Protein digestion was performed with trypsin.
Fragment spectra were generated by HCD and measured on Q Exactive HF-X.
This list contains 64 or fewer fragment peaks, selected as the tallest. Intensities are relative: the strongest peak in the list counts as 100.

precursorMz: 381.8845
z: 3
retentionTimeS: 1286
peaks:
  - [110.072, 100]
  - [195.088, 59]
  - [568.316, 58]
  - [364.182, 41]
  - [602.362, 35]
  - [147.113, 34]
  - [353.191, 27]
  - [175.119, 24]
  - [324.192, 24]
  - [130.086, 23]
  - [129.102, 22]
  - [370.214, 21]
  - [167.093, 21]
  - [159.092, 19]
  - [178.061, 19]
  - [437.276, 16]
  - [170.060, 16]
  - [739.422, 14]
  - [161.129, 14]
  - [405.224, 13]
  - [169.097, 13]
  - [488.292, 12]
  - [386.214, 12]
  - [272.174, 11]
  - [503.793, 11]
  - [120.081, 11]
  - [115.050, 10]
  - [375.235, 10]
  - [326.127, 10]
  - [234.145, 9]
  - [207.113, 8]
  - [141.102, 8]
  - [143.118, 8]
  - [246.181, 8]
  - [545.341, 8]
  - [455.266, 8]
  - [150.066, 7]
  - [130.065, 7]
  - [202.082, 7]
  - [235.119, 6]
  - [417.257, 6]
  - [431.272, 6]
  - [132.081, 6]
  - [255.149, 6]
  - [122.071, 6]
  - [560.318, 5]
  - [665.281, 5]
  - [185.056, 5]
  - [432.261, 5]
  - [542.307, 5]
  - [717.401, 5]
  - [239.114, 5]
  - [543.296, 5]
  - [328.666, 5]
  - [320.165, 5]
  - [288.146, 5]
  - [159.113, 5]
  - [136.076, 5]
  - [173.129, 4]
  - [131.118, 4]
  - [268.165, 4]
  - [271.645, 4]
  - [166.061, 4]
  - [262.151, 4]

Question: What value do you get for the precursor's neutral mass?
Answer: 1142.632 Da, found by subtracting 1.00728 from the m/z and multiplying the difference by 3.

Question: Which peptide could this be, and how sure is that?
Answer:
- HPAVHGGILSR (high)

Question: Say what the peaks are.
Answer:
y1	175.119
y2	262.151
y3	375.235
y5	545.341
y6	602.362
y7	739.422
y7²⁺	370.214
y9²⁺	455.266
y10²⁺	503.793
b2	235.119
b4	405.224
b5²⁺	271.645
b7²⁺	328.666
b3-H2O	288.146
int. PAV	268.165
H immonium	110.072

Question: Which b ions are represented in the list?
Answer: b2, b4, b5 and b7.

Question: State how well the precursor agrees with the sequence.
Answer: Taking 381.8842 as the calculated m/z, the error equals +0.7 ppm.

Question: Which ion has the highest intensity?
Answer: m/z 110.072 corresponds to H immonium, i.e. the immonium ion of histidine.

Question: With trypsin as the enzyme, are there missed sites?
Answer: Zero.